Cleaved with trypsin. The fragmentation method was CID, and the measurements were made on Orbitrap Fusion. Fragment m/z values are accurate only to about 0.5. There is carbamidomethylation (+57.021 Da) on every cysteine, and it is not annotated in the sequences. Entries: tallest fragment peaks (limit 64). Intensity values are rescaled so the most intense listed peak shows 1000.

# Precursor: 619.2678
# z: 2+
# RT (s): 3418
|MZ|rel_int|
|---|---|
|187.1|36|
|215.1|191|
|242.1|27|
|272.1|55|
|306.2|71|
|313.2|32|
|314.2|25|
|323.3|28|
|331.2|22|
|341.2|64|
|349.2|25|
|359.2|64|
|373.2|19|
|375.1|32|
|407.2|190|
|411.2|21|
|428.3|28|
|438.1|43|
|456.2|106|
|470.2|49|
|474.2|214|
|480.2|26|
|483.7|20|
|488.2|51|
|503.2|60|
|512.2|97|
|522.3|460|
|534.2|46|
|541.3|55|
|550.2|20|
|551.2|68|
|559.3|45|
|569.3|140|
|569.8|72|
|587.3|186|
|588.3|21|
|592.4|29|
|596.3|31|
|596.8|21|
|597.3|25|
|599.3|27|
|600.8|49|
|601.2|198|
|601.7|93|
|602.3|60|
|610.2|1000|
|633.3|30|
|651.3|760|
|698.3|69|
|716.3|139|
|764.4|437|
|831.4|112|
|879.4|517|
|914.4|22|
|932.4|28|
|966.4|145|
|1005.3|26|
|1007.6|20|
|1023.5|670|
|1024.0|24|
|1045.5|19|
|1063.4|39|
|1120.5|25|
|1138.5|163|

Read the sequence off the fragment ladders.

The 2+ precursor ion, m/z 619.2678, has neutral mass 1236.521 Da.

Reading from the C-terminal end, the y series starts at water plus a proton (19.018):
y2 306.2: +287.2 = a gap consistent with M + R, or T + W
y3 407.2: +101.0 = T
y4 522.3: +115.1 = D
y5 651.3: +129.0 = E
y6 764.4: +113.1 = L/I
y7 879.4: +115.0 = D
y8 966.4: +87.0 = S
y9 1023.5: +57.1 = G
y10 1138.5: +115.0 = D
MH+ exceeds the last y ion by 99.0, corresponding to V

b series, reading in from the N-terminus, initial value a proton (1.007):
b2 215.1: +214.1 = a gap consistent with D + V, or L/I + T
b3 272.1: +57.0 = G
b4 359.2: +87.1 = S
b5 474.2: +115.0 = D
b6 587.3: +113.1 = L/I
b7 716.3: +129.0 = E
b8 831.4: +115.1 = D
b9 932.4: +101.0 = T
b10 1063.4: +131.0 = M
From the final b ion to the whole peptide (MH+ minus water): 156.1 = R

The matching sequence is VDGSDLEDTMR, which has a calculated mass of 1236.529 Da. The masses do not tell L from I, so that choice is not read from the ladders.

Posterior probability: 0.99
Assignments: 187.1 = a2, 215.1 = b2, 272.1 = b3, 306.2 = y2, 331.2 = a4, 341.2 = b4-H2O, 359.2 = b4, 407.2 = y3, 456.2 = b5-H2O, 474.2 = b5, 512.2 = y9^2, 522.3 = y4, 559.3 = a6, 569.3 = b6-H2O, 569.8 = y10^2, 587.3 = b6, 588.3 = b6+i, 610.2 = parent-H2O^2, 633.3 = y5-H2O, 651.3 = y5, 698.3 = b7-H2O, 716.3 = b7, 764.4 = y6, 831.4 = b8, 879.4 = y7, 914.4 = b9-H2O, 932.4 = b9, 966.4 = y8, 1023.5 = y9, 1045.5 = b10-H2O, 1063.4 = b10, 1120.5 = y10-H2O, 1138.5 = y10